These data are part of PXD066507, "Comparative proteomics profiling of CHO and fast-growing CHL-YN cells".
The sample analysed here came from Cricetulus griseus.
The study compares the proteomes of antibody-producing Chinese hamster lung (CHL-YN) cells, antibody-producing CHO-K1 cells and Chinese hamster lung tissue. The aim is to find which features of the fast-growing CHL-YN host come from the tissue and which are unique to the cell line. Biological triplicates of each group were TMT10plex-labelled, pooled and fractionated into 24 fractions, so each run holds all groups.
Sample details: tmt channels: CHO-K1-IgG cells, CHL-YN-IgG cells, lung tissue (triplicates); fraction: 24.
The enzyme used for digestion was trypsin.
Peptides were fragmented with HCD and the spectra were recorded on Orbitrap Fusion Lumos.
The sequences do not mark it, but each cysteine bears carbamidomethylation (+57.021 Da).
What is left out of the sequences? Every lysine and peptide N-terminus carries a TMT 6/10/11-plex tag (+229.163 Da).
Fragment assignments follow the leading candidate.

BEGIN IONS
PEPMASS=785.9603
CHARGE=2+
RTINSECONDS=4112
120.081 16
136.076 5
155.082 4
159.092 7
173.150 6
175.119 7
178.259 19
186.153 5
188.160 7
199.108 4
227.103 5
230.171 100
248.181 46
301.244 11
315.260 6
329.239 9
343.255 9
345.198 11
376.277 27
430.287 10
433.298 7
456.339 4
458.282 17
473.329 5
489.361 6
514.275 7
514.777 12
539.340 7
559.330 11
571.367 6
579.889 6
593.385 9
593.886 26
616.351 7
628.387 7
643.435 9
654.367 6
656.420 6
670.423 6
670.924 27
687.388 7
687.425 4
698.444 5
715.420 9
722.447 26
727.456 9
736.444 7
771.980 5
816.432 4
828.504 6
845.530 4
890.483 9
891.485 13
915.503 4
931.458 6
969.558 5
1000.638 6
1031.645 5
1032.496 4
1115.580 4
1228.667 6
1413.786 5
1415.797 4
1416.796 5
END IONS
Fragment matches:
y1+ +R: 175.119
y8+: 915.503
y10+ +AE: 1115.580
y11+ +L: 1228.667
b1+ +L: 343.255
b2+ +L: 456.339
b4+ +AE: 656.420
b5+ +A: 727.456
a1+: 315.260
tag ion: 230.171
Possible sequences: {"LLAEALNQVSQR": 0.90}
PTMs: only the fixed ones | Molecular formula: C65[13C]4H120N19[15N]O21 | Mass error: +1.2 ppm | Share of listed intensity explained: 23% | Backbone bonds with an ion: 5 of 11 | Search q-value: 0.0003 | Measured neutral mass: 1569.906 Da